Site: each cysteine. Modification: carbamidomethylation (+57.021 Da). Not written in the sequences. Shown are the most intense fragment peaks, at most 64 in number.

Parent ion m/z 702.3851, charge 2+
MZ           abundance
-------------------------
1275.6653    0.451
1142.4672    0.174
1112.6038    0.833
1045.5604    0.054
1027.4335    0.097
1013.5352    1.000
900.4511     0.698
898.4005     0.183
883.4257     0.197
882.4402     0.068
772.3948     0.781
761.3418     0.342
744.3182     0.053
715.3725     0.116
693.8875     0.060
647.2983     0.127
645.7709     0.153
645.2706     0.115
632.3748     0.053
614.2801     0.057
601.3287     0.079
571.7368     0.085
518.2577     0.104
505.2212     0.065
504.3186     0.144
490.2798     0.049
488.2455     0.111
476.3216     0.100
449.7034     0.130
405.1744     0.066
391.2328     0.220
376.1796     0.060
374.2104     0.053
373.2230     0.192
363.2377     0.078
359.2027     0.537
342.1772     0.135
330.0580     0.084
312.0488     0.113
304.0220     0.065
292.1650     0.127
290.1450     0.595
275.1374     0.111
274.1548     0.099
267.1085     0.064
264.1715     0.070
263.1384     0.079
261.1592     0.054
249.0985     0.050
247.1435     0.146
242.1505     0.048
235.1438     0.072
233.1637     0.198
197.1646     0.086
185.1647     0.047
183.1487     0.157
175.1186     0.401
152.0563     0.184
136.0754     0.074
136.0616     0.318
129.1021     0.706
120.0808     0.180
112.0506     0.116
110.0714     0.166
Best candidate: KYVLQGNLEPSR
Certainty: confident, 99%
Explained intensity: 57%; Organism: Helicobacter cinaedi; Observed mass: 1402.756 Da
Annotation: imm. Y 136.0754, y1 175.1186, YV-CO internal 235.1438, LQ internal 242.1505, YV internal 263.1384, a2 264.1715, b2-H2O 274.1548, b2-NH3 275.1374, b2 292.1650, y3-NH3 342.1772, y3 359.2027, a3 363.2377, b3-H2O 373.2230, b3-NH3 374.2104, b3 391.2328, a4 476.3216, y4 488.2455, b4 504.3186, y5 601.3287, b5 632.3748, y6 715.3725, y7 772.3948, y8-H2O 882.4402, y8-NH3 883.4257, y8 900.4511, y9 1013.5352, b9 1045.5604, y10 1112.6038, y11 1275.6653
Apparently also in the isolation window: IFDEHNELDDR/2 at m/z 701.81, with b2 261.1592, y2 290.1450, y3 405.1744, y4 518.2577, y5 647.2983, y6 761.3418, y7 898.4005, y9 1142.4672

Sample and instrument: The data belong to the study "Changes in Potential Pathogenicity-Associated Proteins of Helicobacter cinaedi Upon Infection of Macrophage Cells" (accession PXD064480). In terms of species, the sample is from Helicobacter cinaedi CCUG 18818 = ATCC BAA-847. The digestion used trypsin. Data were collected on Q Exactive HF.